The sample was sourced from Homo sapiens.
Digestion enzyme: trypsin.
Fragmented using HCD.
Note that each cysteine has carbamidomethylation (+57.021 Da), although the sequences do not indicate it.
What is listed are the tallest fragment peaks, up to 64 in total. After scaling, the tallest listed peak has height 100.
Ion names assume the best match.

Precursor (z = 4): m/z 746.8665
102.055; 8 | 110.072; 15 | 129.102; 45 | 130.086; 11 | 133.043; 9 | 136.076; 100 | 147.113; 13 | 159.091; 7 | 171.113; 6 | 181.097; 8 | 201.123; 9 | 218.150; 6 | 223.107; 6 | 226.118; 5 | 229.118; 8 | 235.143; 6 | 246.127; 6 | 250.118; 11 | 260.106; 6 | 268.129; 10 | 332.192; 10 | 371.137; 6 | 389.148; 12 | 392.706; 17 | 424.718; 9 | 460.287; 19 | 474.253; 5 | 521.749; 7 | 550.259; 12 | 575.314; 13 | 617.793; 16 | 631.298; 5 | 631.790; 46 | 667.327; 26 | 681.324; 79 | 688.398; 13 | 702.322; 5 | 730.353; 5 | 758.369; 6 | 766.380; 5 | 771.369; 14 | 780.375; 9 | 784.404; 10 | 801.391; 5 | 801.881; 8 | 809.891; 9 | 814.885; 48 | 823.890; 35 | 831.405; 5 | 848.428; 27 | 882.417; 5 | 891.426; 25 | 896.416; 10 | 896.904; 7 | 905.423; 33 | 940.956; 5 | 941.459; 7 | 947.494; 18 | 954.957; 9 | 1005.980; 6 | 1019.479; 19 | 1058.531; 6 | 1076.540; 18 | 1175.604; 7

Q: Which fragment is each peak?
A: y1 147.113; y2 218.150; y3 332.192; y4 460.287; y5 575.314; y6 688.398; y7 848.428; y7++ 424.718; y8 947.494; y8++ 474.253; y9 1076.540; y10 1175.604; b6 784.404; b6++ 392.706; b8++ 521.749; b9++ 550.259; b10++ 631.790; b11++ 681.324; b13++ 780.375; b14++ 823.890; b15++ 905.423; b16++ 954.957; b17++ 1019.479; y1-H2O 129.102; y1-NH3 130.086; y2-NH3 201.123; y7-NH3 831.405; y9-H2O 1058.531; b7-NH3 896.416; b13-H2O++ 771.369; b14-H2O++ 814.885; b15-NH3++ 896.904; int VE 229.118; int VC 260.106; int EVC-H2O 371.137; int EVC 389.148; E immonium 102.055; C(cam) immonium 133.043; Y immonium 136.076

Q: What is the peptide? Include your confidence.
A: IRRNEDEEGYVPTSYVEVCLDKNAK
Chance of being right: 99%

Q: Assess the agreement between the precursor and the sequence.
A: m/z (calc) = 746.8659; error = +0.8 ppm.

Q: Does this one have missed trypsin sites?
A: Yes, 3: after R2, R3 and K22.

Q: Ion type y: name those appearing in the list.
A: y1, y2, y3, y4, y5, y6, y7, y8, y9 and y10.

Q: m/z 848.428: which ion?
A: The ion at m/z 848.428 is y7, corresponding to the last 7 residues (CLDKNAK), charge 1+.